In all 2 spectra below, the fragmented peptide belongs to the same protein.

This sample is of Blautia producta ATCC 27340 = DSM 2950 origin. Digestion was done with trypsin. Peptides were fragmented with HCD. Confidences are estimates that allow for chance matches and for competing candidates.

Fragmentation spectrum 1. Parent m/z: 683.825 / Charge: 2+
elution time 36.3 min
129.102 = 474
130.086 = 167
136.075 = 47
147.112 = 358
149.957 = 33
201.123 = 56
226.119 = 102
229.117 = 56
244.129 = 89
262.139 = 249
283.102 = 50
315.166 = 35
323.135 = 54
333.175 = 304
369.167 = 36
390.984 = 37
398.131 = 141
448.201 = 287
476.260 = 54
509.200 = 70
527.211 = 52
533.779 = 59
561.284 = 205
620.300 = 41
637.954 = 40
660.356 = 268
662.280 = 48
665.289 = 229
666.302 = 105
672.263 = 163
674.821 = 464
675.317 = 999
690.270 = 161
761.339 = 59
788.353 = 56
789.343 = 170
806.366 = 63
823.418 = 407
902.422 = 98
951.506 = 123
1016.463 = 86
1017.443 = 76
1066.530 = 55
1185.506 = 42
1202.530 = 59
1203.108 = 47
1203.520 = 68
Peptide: QGDDKYVIDADK (near certain, 99%)
Assignments:
- 129.102: y1-H2O
- 130.086: y1-NH3
- 136.075: Y immonium
- 147.112: y1
- 201.123: internal ID-CO
- 229.117: internal ID
- 244.129: y2-H2O
- 262.139: y2
- 283.102: b3-H2O
- 315.166: y3-H2O
- 333.175: y3
- 398.131: b4-H2O
- 448.201: y4
- 476.260: y8 2+
- 527.211: b5-NH3
- 533.779: y9 2+
- 561.284: y5
- 660.356: y6
- 674.821: parent-H2O 2+
- 675.317: parent-NH3 2+
- 690.270: b6-NH3
- 788.353: b7-H2O
- 789.343: b7-NH3
- 806.366: b7
- 823.418: y7
- 902.422: b8-NH3
- 951.506: y8
- 1016.463: b9-H2O
- 1017.443: b9-NH3
- 1066.530: y9
- 1202.530: b11-H2O
- 1203.520: b11-NH3

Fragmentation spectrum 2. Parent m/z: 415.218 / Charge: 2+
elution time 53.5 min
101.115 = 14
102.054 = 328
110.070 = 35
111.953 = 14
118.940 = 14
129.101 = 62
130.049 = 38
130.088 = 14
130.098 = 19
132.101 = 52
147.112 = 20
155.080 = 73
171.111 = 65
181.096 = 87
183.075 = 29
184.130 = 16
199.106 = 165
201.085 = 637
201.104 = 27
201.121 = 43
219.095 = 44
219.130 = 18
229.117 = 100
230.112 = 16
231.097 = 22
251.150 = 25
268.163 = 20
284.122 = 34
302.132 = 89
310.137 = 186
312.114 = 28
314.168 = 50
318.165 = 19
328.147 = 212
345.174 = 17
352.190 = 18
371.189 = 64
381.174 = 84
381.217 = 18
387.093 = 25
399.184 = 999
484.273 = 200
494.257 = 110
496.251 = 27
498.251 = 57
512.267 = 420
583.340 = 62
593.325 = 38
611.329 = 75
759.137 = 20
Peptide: PTEAIVEA (near certain, 98%)
Assignments:
- 102.054: E immonium
- 171.111: a2
- 181.096: b2-H2O
- 199.106: b2
- 201.085: y2-H2O
- 201.121: internal VE-CO
- 219.095: y2
- 229.117: internal VE
- 231.097: internal TE
- 284.122: internal TEA-H2O
- 302.132: internal TEA
- 310.137: b3-H2O
- 314.168: internal EAI
- 318.165: y3
- 328.147: b3
- 371.189: a4
- 381.174: b4-H2O
- 399.184: b4
- 484.273: y5-H2O
- 494.257: b5-H2O
- 512.267: b5
- 583.340: a6
- 593.325: b6-H2O
- 611.329: b6

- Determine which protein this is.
  Ferredoxin (GXM18_22610, A0ABX6JHA4).

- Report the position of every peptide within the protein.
  QGDDKYVIDADK (26-37), PTEAIVEA (49-56).

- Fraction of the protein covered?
  In residues: 20 of 56, or 36%.